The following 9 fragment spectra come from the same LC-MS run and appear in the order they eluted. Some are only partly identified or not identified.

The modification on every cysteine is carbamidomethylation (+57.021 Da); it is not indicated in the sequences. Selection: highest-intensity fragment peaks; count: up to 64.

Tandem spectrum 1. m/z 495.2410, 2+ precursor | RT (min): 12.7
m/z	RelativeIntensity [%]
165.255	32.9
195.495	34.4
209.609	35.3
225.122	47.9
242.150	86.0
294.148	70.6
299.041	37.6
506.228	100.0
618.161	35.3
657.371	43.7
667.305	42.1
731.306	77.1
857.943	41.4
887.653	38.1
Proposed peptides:
1. LQQNPDM(ox)K | 90%
PTMs: oxidation on M7; Formula: C40H68N12O15S; Precursor error: +2.7 ppm; Protein's organism: Aquifex aeolicus
Assignments:
- 225.12: b2-NH3+
- 242.15: b2+
- 294.15: y2+
- 506.23: y4+
- 731.31: y6-NH3+

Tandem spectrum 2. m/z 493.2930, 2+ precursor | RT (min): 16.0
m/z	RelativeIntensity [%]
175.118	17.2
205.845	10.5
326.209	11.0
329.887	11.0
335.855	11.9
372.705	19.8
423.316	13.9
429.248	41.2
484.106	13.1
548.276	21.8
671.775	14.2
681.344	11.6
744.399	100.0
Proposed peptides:
1. LKPVTNGTR | 90%
PTMs: none; Formula: C42H76N14O13; Precursor error: -0.2 ppm; Protein's organism: Aquifex aeolicus
Assignments:
- 175.12: y1+
- 372.71: y7++
- 548.28: y5+
- 744.40: y7+

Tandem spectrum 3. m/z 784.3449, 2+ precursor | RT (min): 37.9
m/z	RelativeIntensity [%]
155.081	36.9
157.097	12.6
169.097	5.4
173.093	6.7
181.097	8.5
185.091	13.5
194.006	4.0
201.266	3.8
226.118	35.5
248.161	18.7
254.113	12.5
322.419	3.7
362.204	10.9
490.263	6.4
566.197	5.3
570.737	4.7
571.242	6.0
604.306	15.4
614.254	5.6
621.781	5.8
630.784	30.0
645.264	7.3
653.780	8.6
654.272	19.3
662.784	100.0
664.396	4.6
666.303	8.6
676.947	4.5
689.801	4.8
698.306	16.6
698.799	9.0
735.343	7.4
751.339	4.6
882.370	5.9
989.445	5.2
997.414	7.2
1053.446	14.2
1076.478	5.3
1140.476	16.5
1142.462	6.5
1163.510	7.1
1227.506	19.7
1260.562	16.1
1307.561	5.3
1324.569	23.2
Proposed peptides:
1. ATAPSSGNMM(ox)NQNTK | 55%
2. ATAPSSGNM(ox)MNQNTK | 45%
Positional isomers that this scan does not fully resolve.
Protein's organism: Aquifex aeolicus
Assignments (top candidate):
- 155.08: b2-H2O+
- 157.10: internal-PS-CO
- 169.10: internal-AP
- 173.09: b2+
- 185.09: internal-PS
- 226.12: b3-H2O+
- 248.16: y2+
- 362.20: y3+
- 490.26: y4+
- 570.74: y10++
- 571.24: y10++ iso1
- 604.31: y5+
- 614.25: y11++
- 630.78: y12-CH4SO++
- 653.78: y12-H2O++
- 654.27: y12-NH3++
- 662.78: y12++
- 666.30: y13-CH4SO++
- 698.31: y13++
- 751.34: y6+
- 989.45: y9-CH4SO+
- 1053.45: y9+
- 1076.48: y10-CH4SO+
- 1140.48: y10+
- 1163.51: y11-CH4SO+
- 1227.51: y11+
- 1260.56: y12-CH4SO+
- 1324.57: y12+

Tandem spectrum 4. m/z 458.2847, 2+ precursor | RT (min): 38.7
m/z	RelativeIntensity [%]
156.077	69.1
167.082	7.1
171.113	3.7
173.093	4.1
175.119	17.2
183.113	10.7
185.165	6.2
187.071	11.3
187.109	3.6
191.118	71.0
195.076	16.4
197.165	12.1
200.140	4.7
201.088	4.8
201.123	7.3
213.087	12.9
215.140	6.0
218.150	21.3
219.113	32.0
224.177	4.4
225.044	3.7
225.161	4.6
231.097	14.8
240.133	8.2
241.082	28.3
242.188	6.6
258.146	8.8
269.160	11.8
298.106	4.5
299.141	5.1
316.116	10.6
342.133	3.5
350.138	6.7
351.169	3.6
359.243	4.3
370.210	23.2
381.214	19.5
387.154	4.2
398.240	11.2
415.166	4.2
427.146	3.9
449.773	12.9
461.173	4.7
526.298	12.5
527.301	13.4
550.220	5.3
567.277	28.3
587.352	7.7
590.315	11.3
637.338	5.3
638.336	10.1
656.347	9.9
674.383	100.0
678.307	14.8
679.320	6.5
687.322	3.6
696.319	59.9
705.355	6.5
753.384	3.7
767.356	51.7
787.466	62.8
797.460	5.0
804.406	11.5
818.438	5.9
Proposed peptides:
1. KLSEVIAR | 95%
PTMs: none; Formula: C40H74N12O12; Precursor error: -0.1 ppm; Protein's organism: Aquifex aeolicus
Assignments:
- 175.12: y1+
- 224.18: b2-H2O+
- 225.16: b2-NH3+
- 242.19: b2+
- 359.24: y3+
- 449.77: precursor-NH3++
- 587.35: y5+
- 674.38: y6+
- 787.47: y7+

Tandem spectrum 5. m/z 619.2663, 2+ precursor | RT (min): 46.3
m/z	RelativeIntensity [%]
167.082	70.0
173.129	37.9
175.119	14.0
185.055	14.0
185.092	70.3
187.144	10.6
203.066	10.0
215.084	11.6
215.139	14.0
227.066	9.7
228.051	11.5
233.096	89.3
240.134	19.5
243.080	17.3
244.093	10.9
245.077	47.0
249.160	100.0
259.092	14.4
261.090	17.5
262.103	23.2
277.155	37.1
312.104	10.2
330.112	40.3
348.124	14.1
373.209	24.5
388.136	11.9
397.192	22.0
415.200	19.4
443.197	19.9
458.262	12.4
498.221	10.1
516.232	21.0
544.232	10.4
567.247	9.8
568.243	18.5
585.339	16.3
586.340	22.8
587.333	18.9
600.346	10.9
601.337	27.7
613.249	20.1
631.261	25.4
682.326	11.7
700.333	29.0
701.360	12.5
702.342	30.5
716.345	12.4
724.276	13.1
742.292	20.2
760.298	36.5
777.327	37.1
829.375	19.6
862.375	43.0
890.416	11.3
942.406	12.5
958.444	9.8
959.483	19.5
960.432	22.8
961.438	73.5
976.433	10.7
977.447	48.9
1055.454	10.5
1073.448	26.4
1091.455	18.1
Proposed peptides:
1. EMSIKEEENE | 90%
PTMs: none; Formula: C49H80N12O23S; Precursor error: +0.0 ppm; Protein's organism: Aquifex aeolicus
Assignments:
- 233.10: a2+
- 243.08: b2-H2O+
- 244.09: y2-H2O+
- 245.08: y2-NH3+
- 261.09: b2+
- 262.10: y2+
- 330.11: b3-H2O+
- 348.12: b3+
- 388.14: internal-EEE
- 443.20: b4-H2O+
- 458.26: internal-SIKE
- 516.23: internal-KEEE
- 700.33: b6-H2O+
- 760.30: y6-NH3+
- 777.33: y6+
- 829.38: b7-H2O+
- 890.42: y7+
- 976.43: b8+
- 977.45: y8+
- 1073.45: b9-NH3+
- 1091.46: y9-NH3+

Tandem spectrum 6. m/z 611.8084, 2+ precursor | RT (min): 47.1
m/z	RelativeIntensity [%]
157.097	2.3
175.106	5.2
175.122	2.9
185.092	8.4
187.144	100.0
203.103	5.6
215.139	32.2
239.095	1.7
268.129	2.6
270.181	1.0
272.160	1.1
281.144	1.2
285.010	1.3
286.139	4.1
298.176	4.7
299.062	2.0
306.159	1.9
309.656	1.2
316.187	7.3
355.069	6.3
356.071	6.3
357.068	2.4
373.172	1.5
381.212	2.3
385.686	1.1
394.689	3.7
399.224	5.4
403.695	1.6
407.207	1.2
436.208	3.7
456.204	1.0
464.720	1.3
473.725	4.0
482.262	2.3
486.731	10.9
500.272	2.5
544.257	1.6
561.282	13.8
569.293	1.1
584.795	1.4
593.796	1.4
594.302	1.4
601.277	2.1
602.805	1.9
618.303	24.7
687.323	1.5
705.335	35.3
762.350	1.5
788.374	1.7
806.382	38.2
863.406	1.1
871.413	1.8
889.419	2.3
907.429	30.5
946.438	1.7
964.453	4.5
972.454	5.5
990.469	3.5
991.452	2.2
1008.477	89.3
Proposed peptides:
1. TITTTSGPGTMR | 99%
PTMs: none; Formula: C49H87N15O19S; Precursor error: -0.1 ppm; Protein's organism: Aquifex aeolicus
Assignments:
- 175.11: internal-TT-CO
- 175.12: y1+
- 185.09: internal-TT-H2O
- 187.14: a2+
- 203.10: internal-TT
- 215.14: b2+
- 298.18: b3-H2O+
- 306.16: y2+
- 309.66: y6++
- 316.19: b3+
- 394.69: y8-H2O++
- 399.22: b4-H2O+
- 403.70: y8++
- 407.21: y3+
- 500.27: b5-H2O+
- 544.26: y5-NH3+
- 561.28: y5+
- 601.28: y6-NH3+
- 602.81: precursor-H2O++
- 618.30: y6+
- 687.32: y7-H2O+
- 705.34: y7+
- 788.37: y8-H2O+
- 806.38: y8+
- 889.42: y9-H2O+
- 907.43: y9+
- 990.47: y10-H2O+
- 991.45: y10-NH3+
- 1008.48: y10+

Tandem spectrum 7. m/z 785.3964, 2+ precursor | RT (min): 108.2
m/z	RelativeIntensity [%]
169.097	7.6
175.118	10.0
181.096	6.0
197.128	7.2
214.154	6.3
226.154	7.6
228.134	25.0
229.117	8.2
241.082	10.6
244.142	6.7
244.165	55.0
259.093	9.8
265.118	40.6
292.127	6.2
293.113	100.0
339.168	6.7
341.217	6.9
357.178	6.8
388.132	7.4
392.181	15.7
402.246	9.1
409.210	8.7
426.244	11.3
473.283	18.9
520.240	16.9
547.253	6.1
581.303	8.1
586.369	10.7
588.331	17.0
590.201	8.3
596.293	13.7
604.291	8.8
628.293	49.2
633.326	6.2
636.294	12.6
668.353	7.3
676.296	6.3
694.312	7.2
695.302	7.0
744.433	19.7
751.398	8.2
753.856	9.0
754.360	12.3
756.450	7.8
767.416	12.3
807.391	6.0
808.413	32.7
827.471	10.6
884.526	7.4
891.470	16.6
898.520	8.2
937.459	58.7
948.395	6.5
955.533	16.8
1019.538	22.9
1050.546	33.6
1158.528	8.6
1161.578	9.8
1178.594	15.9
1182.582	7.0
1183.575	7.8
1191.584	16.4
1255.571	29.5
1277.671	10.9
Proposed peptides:
1. YEVQIEGYSSGIPK | 99%
PTMs: none; Formula: C71H108N16O24; Precursor error: +3.8 ppm; Protein's organism: Aquifex aeolicus
Assignments:
- 226.15: y2-H2O+
- 228.13: internal-VQ
- 229.12: internal-EV
- 244.17: y2+
- 265.12: a2+
- 293.11: b2+
- 339.17: internal-EVQ-H2O
- 341.22: internal-VQI
- 357.18: internal-EVQ
- 392.18: b3+
- 520.24: b4+
- 588.33: y6+
- 633.33: b5+
- 751.40: y7+
- 808.41: y8+
- 937.46: y9+
- 1050.55: y10+
- 1161.58: y11-NH3+
- 1178.59: y11+
- 1277.67: y12+

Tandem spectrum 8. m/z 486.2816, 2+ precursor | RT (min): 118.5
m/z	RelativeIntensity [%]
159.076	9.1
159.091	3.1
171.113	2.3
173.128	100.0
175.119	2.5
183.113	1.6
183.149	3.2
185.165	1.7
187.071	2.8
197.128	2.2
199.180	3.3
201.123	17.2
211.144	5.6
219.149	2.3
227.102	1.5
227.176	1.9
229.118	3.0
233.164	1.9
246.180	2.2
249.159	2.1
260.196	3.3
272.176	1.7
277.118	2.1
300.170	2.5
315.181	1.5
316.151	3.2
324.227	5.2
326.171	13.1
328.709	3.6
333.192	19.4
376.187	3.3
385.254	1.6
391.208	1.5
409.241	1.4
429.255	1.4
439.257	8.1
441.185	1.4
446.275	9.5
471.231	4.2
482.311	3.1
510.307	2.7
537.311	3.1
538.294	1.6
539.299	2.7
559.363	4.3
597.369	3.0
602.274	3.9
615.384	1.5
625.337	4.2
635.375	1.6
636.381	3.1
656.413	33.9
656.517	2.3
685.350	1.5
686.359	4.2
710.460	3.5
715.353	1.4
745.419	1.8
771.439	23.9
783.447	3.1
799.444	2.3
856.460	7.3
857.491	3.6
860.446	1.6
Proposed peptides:
1. SIDPLLWK | 99%
PTMs: none; Formula: C47H74N10O12; Precursor error: -0.1 ppm; Protein's organism: Aquifex aeolicus
Assignments:
- 159.09: imm W
- 173.13: a2+
- 183.11: b2-H2O+
- 183.15: internal-PL-CO
- 199.18: internal-LL-CO
- 201.12: b2+
- 211.14: internal-PL
- 227.18: internal-LL
- 229.12: internal-ID
- 272.18: internal-LW-CO
- 300.17: internal-LW
- 315.18: y2-H2O+
- 316.15: b3+
- 324.23: internal-PLL
- 326.17: internal-IDP
- 328.71: y5++
- 333.19: y2+
- 429.26: y3-NH3+
- 439.26: internal-IDPL
- 446.28: y3+
- 510.31: internal-PLLW
- 559.36: y4+
- 656.41: y5+
- 771.44: y6+

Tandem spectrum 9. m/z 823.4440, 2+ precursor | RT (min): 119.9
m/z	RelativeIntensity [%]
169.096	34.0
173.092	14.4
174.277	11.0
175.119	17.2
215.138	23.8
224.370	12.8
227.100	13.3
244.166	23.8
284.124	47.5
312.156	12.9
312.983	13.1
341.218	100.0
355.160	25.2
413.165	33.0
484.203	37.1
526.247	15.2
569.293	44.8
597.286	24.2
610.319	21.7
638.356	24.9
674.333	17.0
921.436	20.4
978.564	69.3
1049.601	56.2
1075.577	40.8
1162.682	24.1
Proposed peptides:
1. APADEIAPAIENLPPK | 90%
PTMs: none; Formula: C74H120N18O24; Precursor error: +0.7 ppm; Protein's organism: Aquifex aeolicus
Assignments:
- 169.10: b2+
- 244.17: y2+
- 284.12: internal-PAD
- 341.22: y3+
- 355.16: b4+
- 413.17: internal-PADE
- 484.20: b5+
- 526.25: internal-PADEI
- 569.29: a6+
- 597.29: b6+
- 978.56: y9+
- 1049.60: y10+
- 1162.68: y11+

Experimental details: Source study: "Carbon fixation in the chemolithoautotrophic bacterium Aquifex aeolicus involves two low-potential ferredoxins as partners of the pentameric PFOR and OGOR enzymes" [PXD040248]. Origin (species): Aquifex aeolicus. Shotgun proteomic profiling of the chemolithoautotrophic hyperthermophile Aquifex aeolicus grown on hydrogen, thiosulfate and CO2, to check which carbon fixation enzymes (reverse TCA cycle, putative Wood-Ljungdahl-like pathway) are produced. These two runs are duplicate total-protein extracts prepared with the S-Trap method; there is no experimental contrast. Sample conditions: strain: VF5; material: cells; medium: SME mineral medium with thiosulfate under H2/CO2; time: late exponential phase; extract: total protein extract (5% SDS), S-Trap digestion. The protease used was trypsin. Acquired on Q Exactive with HCD.